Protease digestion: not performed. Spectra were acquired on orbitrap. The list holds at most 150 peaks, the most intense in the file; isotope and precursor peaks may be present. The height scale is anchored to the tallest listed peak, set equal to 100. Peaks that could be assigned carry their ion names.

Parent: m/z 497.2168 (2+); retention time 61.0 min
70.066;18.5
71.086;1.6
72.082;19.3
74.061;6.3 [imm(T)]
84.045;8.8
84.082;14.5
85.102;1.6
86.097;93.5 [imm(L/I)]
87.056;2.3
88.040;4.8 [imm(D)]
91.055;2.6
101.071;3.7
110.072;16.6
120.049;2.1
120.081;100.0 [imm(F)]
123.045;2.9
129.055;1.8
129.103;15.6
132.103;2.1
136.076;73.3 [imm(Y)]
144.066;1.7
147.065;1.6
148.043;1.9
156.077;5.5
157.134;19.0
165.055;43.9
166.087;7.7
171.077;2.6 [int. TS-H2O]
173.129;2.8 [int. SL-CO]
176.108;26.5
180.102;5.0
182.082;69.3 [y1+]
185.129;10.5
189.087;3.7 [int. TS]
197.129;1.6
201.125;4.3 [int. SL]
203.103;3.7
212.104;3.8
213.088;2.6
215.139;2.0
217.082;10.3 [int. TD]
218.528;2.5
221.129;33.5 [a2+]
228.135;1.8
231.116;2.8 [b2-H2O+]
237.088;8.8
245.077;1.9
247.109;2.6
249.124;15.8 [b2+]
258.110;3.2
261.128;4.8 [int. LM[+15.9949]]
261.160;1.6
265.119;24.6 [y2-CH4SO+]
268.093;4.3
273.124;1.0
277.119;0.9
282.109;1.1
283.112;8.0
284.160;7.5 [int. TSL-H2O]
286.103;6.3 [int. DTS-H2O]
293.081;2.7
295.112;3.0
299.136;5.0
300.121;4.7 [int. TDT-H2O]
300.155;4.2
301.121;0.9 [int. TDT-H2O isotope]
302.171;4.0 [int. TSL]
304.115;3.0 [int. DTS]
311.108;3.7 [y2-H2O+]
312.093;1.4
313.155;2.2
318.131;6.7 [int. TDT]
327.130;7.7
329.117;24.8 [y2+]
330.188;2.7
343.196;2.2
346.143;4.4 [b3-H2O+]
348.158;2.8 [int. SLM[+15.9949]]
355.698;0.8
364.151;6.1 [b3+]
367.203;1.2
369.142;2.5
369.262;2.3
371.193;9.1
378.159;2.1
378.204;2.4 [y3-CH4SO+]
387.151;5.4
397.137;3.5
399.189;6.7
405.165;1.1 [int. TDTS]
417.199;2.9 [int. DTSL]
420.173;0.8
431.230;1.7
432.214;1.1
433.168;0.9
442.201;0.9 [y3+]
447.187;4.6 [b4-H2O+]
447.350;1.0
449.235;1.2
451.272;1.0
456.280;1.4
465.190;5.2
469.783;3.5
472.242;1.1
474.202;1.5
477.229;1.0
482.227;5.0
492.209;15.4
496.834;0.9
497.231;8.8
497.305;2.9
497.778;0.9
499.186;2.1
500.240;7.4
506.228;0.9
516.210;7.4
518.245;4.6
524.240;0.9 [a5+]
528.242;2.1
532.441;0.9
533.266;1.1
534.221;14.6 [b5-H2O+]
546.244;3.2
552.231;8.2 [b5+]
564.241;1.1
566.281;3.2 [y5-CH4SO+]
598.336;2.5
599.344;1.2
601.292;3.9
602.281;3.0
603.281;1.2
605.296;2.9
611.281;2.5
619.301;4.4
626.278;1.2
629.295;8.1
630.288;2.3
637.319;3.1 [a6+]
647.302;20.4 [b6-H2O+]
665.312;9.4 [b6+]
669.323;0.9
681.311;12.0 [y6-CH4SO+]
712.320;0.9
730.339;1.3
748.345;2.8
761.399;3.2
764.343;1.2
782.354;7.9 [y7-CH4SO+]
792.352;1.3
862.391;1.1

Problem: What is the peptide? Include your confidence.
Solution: FTDTSLM[+15.9949]Y
Assignment confidence: firm